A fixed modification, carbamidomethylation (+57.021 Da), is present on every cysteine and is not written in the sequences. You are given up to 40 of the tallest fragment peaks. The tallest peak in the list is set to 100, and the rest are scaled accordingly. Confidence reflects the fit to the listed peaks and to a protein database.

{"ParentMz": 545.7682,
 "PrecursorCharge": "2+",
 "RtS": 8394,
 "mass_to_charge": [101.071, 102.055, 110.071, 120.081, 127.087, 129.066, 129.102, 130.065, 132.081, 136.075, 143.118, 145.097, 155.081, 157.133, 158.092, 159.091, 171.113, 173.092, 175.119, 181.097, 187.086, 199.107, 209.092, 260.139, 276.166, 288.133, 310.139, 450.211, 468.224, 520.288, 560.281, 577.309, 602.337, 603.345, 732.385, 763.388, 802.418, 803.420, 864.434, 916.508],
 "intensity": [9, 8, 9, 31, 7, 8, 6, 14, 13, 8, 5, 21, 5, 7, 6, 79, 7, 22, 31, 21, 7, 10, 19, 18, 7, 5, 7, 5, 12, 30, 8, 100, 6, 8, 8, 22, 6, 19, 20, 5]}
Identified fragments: {"y1": 175.12, "y2": 276.17, "y4": 520.29, "y5": 577.31, "y6": 763.39, "y7": 864.43, "y1-NH3": 158.09, "y5-NH3": 560.28, "b2-H2O": 209.09, "b3-H2O": 310.14, "a1": 102.06, "a2": 199.11, "internal-GP-CO": 127.09, "internal-GP": 155.08, "internal-TW-CO": 260.14, "internal-TW": 288.13, "imm. F": 120.08, "imm. W": 159.09}
Putative peptide: EPTWGPFTR
ID confidence: confident, 99%
Other possibilities: none
PTMs: none | Calculated monoisotopic mass: 1089.5243 Da | Error: -2.3 ppm | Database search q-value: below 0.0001 | Protein: Tol-Pal system protein TolB (tolB, Q7WFN4) | Position in protein: 433-441 | Measured neutral mass: 1089.522 Da

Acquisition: Material from Bordetella bronchiseptica was analysed. Recorded for this sample: material: cells; medium: Stainer-Scholte medium. The protein sample was treated with trypsin for digestion. These spectra were measured on Q Exactive.